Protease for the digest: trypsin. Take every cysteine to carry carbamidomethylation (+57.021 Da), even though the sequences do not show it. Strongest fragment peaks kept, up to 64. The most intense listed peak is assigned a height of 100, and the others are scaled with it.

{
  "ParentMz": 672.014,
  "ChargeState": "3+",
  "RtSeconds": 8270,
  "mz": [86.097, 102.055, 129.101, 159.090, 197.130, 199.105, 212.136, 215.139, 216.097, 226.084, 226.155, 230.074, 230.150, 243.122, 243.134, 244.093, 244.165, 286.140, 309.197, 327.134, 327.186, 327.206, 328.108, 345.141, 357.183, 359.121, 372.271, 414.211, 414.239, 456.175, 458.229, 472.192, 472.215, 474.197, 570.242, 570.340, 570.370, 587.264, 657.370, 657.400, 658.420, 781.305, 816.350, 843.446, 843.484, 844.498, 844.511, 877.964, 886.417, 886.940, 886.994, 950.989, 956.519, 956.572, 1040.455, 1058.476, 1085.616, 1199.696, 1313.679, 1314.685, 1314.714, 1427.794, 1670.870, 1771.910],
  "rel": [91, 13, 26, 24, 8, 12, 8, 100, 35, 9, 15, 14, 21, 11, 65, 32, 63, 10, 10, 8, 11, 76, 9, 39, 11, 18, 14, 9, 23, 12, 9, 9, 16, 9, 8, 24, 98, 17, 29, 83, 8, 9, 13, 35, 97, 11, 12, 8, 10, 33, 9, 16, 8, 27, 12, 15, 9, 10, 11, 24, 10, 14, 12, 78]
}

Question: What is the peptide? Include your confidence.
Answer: IETNEIDNEIWSPTKPK
Confidence: near certain, 99%
Close rivals: none

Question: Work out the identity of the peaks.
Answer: y2 244.165, y3 372.271, y5 570.370, y6 657.400, y7 843.484, y8 956.572, y9 1085.616, y11 1314.685, y12 1427.794, y14 1670.870, y15 1771.910, y16^2 950.989, b2 243.134, b4 458.229, b5 587.264, b9 1058.476, y1-H2O 129.101, y2-H2O 226.155, y15-NH3^2 877.964, b5-NH3 570.242, b9-H2O 1040.455, a2 215.139, int TN 216.097, int NE-H2O 226.084, int TK 230.150, int NE 244.093, int SPT 286.140, int PTK-H2O 309.197, int ETN-H2O 327.134, int PTK 327.206, int ETN 345.141, int NEI 357.183, int DNE 359.121, int SPTK 414.239, int NEID 472.215, immonium L/I 86.097, immonium E 102.055, immonium W 159.090, y7 iso1 844.498

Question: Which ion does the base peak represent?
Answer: m/z 215.139: a2, the first 2 residues (IE), charge 1+, minus CO.

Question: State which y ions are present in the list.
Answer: y2, y3, y5, y6, y7, y8, y9, y11, y12, y14, y15 and y16.